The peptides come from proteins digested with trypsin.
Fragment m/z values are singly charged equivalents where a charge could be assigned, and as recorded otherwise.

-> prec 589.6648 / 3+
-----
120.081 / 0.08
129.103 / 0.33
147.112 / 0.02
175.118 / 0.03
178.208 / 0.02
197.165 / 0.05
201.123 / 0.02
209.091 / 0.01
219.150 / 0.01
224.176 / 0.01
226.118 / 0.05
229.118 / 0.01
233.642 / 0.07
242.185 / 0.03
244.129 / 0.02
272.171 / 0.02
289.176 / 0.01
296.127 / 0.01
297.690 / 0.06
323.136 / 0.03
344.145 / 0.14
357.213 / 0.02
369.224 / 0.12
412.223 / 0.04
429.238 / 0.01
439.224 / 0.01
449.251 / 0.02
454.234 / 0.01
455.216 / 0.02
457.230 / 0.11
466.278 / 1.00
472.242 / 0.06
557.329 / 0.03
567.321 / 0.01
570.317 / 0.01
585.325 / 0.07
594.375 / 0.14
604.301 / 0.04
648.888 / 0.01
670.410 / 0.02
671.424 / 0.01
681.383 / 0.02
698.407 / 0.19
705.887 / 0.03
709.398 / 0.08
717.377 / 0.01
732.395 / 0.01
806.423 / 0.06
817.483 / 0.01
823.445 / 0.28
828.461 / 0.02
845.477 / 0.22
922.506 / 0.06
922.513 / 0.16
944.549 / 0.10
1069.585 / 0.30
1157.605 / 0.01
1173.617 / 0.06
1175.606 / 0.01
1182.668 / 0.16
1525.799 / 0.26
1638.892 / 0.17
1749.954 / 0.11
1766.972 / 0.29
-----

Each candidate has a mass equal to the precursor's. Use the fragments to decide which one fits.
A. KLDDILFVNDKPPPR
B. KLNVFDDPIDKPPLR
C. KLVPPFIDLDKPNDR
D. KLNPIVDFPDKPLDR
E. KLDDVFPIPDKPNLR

A, KLDDILFVNDKPPPR.

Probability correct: 0.99
What each peak is:
120.081 → imm. F
175.118 → y1
201.123 → int LD-CO
224.176 → b2-H2O
229.118 → int LD
233.642 → y4++
242.185 → b2
244.129 → int DK
272.171 → y2
289.176 → y5-NH3++
297.690 → y5++
344.145 → int LDD
357.213 → b3
369.224 → y3
412.223 → y7++
449.251 → y4-NH3
454.234 → b4-H2O
455.216 → b4-NH3
457.230 → int LDDI
466.278 → y4
472.242 → b4
557.329 → a5
567.321 → b5-H2O
585.325 → b5
594.375 → y5
670.410 → a6
681.383 → b6-NH3
698.407 → b6
705.887 → y12++
709.398 → y6
806.423 → y7-NH3
817.483 → a7
823.445 → y7
828.461 → b7-NH3
845.477 → b7
922.513 → y8
944.549 → b8
1069.585 → y9
1173.617 → b10
1182.668 → y10
1525.799 → y13
1638.892 → y14
1766.972 → prec